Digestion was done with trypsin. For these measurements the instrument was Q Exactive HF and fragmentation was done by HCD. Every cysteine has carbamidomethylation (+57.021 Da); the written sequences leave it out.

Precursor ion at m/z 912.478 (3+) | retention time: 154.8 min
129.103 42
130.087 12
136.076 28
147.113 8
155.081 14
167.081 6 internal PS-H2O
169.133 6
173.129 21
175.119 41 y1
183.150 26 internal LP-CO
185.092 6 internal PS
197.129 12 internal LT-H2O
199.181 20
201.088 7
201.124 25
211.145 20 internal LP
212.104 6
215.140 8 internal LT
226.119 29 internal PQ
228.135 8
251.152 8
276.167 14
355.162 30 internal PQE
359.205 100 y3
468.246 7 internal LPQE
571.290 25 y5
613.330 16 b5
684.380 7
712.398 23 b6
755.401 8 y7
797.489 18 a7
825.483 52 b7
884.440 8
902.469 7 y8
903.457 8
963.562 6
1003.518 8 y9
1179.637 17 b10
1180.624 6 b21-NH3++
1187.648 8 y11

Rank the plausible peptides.
RVDIEVLPQELQQALTFALPDPSR 0.90

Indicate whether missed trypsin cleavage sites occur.
After R1; 1 in total.

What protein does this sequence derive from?
MAP kinase-activating death domain protein (MADD, A0ABI7YS92), residues 266 to 289.

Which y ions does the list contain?
y1, y3, y5, y7, y8, y9 and y11.

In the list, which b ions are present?
b5, b6, b7 and b10.